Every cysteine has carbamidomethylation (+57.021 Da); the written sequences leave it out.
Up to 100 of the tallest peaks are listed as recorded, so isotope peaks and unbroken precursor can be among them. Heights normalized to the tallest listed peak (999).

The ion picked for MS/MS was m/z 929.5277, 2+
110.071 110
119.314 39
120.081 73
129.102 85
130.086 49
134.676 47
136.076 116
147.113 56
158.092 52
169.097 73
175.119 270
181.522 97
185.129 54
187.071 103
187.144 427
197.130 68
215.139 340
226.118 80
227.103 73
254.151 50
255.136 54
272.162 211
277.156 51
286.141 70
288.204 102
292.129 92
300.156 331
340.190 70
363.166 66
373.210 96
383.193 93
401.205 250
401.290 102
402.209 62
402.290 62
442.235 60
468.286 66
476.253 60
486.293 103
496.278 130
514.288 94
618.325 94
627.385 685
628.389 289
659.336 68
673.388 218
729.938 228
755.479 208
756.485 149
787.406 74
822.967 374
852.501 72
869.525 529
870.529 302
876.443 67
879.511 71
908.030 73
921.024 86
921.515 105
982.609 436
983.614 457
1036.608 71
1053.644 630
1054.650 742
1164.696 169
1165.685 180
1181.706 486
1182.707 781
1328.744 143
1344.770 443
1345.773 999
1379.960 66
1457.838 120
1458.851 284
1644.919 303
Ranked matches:
* TLGELYQALNKPEIIR: high
Chemical formula: C84H140N22O25; Calculated mass: 1857.0360 Da; Mass error: +2.6 ppm; Backbone bonds with an ion: 13 of 15; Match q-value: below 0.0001; From protein: Rhoptry neck protein RON8 (RON8, S8F1T4); Position in protein: 1449-1464; Protein's organism: Toxoplasma gondii; Stretches of unproven order: T1-L2, P12-E13
Fragment assignments: 175.119 -> y1 +R, 288.204 -> y2 +I, 401.290 -> y3 +I, 627.385 -> y5 +PE, 755.479 -> y6 +K, 869.525 -> y7 +N, 982.609 -> y8 +L, 1053.644 -> y9 +A, 1181.706 -> y10 +Q, 1344.770 -> y11 +Y, 1457.838 -> y12 +L, 215.139 -> b2 +TL, 272.162 -> b3 +G, 401.205 -> b4 +E, 514.288 -> b5 +L, 876.443 -> b8 +YQA, 158.092 -> y1-17, 852.501 -> y7-17, 1036.608 -> y9-17, 197.130 -> b2-18, 254.151 -> b3-18, 383.193 -> b4-18, 496.278 -> b5-18, 659.336 -> b6-18, 787.406 -> b7-18, 187.144 -> a2, 373.210 -> a4, 486.293 -> a5, 921.024 -> p-17(2+), 185.129 -> internal-AL, 187.071 -> internal-GE, 227.103 -> internal-PE, 277.156 -> internal-LY, 292.129 -> internal-YQ, 300.156 -> internal-LGE, 340.190 -> internal-PEI, 363.166 -> internal-YQA, 468.286 -> internal-KPEI, 476.253 -> internal-LYQA, 136.076 -> immonium Y, 402.209 -> b4 iso1, 628.389 -> y5 iso1, 756.485 -> y6 iso1, 870.529 -> y7 iso1, 983.614 -> y8 iso1, 1054.650 -> y9 iso1

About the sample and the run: The sample under study is from Toxoplasma gondii ME49. Sample details: strain: ME49; extract: in-gel tryptic digest. The protease used was trypsin. MS/MS acquired on Orbitrap Eclipse.